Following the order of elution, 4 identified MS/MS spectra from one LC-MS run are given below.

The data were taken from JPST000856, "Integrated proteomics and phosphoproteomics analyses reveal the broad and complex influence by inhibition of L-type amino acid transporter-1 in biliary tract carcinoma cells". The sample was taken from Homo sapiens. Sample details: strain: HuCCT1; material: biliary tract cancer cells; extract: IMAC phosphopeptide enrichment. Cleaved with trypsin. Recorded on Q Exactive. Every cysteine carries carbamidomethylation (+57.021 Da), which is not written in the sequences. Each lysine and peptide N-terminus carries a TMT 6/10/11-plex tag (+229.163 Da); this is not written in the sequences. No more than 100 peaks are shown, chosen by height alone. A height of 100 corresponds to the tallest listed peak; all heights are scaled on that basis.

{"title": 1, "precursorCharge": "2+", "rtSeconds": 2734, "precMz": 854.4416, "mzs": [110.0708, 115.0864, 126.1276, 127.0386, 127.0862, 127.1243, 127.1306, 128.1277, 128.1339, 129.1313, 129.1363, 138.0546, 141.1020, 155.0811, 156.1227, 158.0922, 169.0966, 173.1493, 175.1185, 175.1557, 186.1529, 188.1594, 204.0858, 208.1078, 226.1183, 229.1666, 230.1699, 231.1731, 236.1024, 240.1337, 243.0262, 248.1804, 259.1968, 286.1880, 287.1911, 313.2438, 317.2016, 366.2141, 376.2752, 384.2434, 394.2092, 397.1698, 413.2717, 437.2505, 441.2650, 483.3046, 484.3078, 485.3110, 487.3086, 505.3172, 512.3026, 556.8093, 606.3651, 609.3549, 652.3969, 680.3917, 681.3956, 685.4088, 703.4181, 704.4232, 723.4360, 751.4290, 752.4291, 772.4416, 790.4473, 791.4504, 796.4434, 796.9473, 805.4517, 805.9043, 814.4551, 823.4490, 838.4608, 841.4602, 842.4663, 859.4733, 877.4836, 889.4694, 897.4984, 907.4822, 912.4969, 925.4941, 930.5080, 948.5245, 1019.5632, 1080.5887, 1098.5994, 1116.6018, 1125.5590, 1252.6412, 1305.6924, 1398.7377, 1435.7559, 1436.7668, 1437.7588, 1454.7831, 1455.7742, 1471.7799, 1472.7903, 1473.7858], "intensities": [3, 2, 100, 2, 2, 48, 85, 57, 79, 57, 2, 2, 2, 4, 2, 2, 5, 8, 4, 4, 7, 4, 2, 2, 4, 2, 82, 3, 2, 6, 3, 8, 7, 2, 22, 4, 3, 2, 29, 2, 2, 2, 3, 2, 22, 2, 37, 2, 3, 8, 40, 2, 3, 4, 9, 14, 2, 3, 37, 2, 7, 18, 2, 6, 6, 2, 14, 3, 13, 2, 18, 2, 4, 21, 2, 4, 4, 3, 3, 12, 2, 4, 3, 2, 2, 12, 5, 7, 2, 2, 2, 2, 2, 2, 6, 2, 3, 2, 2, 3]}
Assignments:
376.28  y1
505.32  y2
287.19  b1
384.24  b2
441.27  b3
512.30  b4
609.35  b5
680.39  b6
751.43  b7
838.46  b8
925.49  b9
487.31  y2-H2O
685.41  y4-H3PO4
772.44  y5-H3PO4
859.47  y6-H3PO4
930.51  y7-H3PO4
1098.60  y9-H3PO4
907.48  b9-H2O
259.20  a1
413.27  a3
484.31  a4
652.40  a6
723.44  a7
897.50  a9
805.45  prec-H3PO4^2
226.12  int(PGA)
240.13  int(APA)
394.21  int(PGAPA)
230.17  whole tag
126.13  reporter
127.12  reporter
127.13  reporter
128.13  reporter
128.13  reporter
129.13  reporter
129.14  reporter
231.17  whole tag+i
485.31  a4+i
681.40  b6+i
752.43  b7+i
Candidate: GPGAPAASSPT[+79.9663]Q[+0.9840]K, probability 90%
Mods: phosphorylation on T11 and deamidation on Q12 | Calculated mass: 1706.8646 Da | Intensity explained: 75% | Residues the ladder does not order: P10-T11

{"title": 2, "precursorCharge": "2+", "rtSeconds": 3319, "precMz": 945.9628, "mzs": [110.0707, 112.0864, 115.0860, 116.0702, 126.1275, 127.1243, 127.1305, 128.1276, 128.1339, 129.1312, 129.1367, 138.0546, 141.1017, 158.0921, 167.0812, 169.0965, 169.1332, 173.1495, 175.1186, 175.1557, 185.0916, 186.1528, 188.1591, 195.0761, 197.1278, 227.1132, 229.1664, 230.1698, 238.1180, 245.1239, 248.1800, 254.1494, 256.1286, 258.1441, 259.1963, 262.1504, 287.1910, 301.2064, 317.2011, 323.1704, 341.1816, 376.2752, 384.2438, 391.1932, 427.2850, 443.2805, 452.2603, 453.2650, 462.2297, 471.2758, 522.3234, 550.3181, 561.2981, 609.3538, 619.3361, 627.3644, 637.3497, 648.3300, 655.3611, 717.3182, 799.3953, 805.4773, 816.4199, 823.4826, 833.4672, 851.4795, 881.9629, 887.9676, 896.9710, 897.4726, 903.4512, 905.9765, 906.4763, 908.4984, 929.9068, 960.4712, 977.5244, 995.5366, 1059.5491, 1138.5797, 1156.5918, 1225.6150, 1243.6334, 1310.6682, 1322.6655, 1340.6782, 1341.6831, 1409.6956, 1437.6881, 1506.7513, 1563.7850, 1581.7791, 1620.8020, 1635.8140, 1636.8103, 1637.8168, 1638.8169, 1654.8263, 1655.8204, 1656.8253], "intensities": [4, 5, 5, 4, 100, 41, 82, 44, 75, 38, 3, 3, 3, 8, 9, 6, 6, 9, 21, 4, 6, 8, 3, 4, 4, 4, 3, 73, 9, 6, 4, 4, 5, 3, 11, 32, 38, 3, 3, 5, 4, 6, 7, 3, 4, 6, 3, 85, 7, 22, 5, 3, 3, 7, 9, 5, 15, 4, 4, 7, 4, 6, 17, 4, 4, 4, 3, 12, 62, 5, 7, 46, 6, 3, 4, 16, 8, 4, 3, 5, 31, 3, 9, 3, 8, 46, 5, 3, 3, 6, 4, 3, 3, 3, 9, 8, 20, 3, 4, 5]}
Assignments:
175.12  y1
262.15  y2
391.19  y3
462.23  y4
561.30  y5
287.19  b1
384.24  b2
471.28  b3
655.36  b5
851.48  b7
908.50  b8
995.54  b9
158.09  y1-NH3
245.12  y2-NH3
1138.58  y12-H3PO4
1225.62  y13-H3PO4
1322.67  y14-H3PO4
1409.70  y15-H3PO4
1506.75  y16-H3PO4
453.27  b3-H2O
550.32  b4-H2O
637.35  b5-H2O
833.47  b7-H2O
977.52  b9-H2O
259.20  a1
443.28  a3
627.36  a5
823.48  a7
896.97  prec-H3PO4^2
141.10  int(PA-CO)
167.08  int(PS-H2O)
169.10  int(PA)
169.13  int(PV-CO)
185.09  int(PS)
197.13  int(PV)
238.12  int(SPA-H2O)
254.15  int(PVG)
256.13  int(SPA)
341.18  int(SPVG)
112.09  imm(R-NH3)
230.17  whole tag
126.13  reporter
127.12  reporter
127.13  reporter
128.13  reporter
128.13  reporter
129.13  reporter
129.14  reporter
897.47  prec-H3PO4^2+i
Candidate: GPSPSPVGSPAS[+79.9663]VAQ[+0.9840]SR, probability 90%
Mods: phosphorylation on S12 and deamidation on Q15 | Calculated mass: 1889.9087 Da | Intensity explained: 70% | Residues the ladder does not order: P4-S5, P6-V7, P10-S12

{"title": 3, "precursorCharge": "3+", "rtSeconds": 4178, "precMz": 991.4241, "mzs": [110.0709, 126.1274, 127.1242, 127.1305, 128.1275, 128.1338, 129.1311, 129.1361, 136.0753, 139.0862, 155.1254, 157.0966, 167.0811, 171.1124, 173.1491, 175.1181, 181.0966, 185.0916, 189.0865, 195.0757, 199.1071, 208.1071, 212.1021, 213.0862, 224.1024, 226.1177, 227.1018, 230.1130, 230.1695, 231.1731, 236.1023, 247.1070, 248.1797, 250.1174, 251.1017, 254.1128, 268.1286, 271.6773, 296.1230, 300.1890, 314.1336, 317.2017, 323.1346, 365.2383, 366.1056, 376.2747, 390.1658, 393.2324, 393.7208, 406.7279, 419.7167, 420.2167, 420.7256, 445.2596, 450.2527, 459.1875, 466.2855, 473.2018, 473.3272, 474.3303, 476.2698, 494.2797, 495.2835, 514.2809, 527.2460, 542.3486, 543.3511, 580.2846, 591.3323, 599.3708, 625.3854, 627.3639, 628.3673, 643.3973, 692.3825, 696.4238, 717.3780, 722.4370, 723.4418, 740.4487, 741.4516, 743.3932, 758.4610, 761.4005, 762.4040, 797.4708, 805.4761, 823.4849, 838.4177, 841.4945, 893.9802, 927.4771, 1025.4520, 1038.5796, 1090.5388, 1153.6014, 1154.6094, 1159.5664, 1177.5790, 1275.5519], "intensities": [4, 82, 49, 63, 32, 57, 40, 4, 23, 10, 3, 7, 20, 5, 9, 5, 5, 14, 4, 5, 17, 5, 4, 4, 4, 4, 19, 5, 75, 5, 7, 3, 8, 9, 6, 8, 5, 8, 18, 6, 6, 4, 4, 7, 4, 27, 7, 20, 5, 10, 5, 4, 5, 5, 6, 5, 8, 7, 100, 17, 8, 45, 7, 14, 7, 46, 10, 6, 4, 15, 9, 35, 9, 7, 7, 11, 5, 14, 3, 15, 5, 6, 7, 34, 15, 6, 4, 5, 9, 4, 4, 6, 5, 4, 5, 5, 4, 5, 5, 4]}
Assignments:
376.27  y1
473.33  y2
838.42  y5
419.72  y5^2
393.23  b1
494.28  b2
591.33  b3
692.38  b4
542.35  y3-H3PO4
271.68  y3-H3PO4^2
643.40  y4-H3PO4
740.45  y5-H3PO4
841.49  y6-H3PO4
476.27  b2-H2O
761.40  b5-H3PO4
1025.45  b7-H3PO4
1275.55  b9-H3PO4
365.24  a1
466.29  a2
296.12  int(SPE-H2O)
314.13  int(SPE)
366.11  int(PTS[+79.9663])
390.17  int(PEY)
136.08  imm(Y)
230.17  whole tag
126.13  reporter
127.12  reporter
127.13  reporter
128.13  reporter
128.13  reporter
129.13  reporter
129.14  reporter
231.17  whole tag+i
420.22  y5^2+i
474.33  y2+i
495.28  b2+i
543.35  y3-H3PO4+i
741.45  y5-H3PO4+i
762.40  b5-H3PO4+i
Candidate: YTPTS[+79.9663]PS[+79.9663]YSPSSPEYTPTS[+79.9663]PK, probability 95%
Mods: phosphorylation on S5, phosphorylation on S7 and phosphorylation on S19 | Calculated mass: 2971.2624 Da | Intensity explained: 66% | Residues the ladder does not order: S5-T16, P17-S19

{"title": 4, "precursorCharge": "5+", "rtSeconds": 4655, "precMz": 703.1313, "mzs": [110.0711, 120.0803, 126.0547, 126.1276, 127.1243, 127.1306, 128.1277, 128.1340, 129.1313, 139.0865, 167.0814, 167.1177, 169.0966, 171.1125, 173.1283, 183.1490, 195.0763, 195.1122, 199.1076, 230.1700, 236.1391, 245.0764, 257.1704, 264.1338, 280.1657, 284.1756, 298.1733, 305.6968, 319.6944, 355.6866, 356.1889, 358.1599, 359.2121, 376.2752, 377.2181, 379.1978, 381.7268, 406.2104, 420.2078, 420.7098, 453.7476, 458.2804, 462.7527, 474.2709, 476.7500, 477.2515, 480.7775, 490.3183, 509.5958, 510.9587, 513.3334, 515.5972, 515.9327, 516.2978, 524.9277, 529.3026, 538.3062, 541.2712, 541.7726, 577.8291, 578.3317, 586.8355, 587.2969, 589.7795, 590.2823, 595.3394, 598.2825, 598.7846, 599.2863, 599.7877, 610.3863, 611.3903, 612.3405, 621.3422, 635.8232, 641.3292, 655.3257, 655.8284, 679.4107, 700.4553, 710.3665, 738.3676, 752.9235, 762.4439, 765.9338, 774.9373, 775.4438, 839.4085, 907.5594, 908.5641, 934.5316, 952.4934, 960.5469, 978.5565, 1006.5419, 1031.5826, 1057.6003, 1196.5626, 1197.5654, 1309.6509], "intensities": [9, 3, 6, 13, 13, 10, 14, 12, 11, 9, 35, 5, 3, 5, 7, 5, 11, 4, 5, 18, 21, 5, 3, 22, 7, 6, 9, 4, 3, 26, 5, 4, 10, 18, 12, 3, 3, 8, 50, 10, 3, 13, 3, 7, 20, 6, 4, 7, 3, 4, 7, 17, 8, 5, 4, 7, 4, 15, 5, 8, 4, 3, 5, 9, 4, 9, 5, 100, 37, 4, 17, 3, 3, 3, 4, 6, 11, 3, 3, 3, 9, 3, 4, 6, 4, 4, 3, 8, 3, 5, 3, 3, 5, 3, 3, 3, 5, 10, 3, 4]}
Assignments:
376.28  y1
513.33  y2
257.17  y2^2
610.39  y3
305.70  y3^2
587.30  y8^2
635.82  y9^2
359.21  b1
458.28  b2
595.34  b3
298.17  b3^2
710.37  b4
355.69  b4^2
839.41  b5
420.21  b5^2
952.49  b6
476.75  b6^2
541.27  b7^2
1196.56  b8
598.78  b8^2
1309.65  b9
655.33  b9^2
679.41  y4-H3PO4
978.56  y7-H3PO4
538.31  y8-H3PO4^2
586.84  y9-H3PO4^2
589.78  b8-H2O^2
738.37  b11-H3PO4^2
167.12  int(PP-CO)
171.11  int(PT-CO)
195.11  int(PP)
199.11  int(PT)
245.08  int(DE)
358.16  int(DEL)
110.07  imm(H)
230.17  whole tag
126.13  reporter
127.12  reporter
127.13  reporter
128.13  reporter
128.13  reporter
129.13  reporter
356.19  b4^2+i
420.71  b5^2+i
477.25  b6^2+i
541.77  b7^2+i
590.28  b8-H2O^2+i
599.29  b8^2+i
599.79  b8^2+2i
611.39  y3+i
655.83  b9^2+i
1197.57  b8+i
Candidate: EVHDELEDLPS[+79.9663]PPPPLS[+79.9663]PPPTTS[+79.9663]PHK, probability 85% / EVHDELEDLPS[+79.9663]PPPPLS[+79.9663]PPPT[+79.9663]TSPHK, probability 5% / EVHDELEDLPS[+79.9663]PPPPLS[+79.9663]PPPTT[+79.9663]SPHK, probability 5%
Mods: phosphorylation on S11, phosphorylation on S17 and phosphorylation on S23 | Calculated mass: 3510.6168 Da | Intensity explained: 65% | Residues the ladder does not order: P10-S17, P19-S23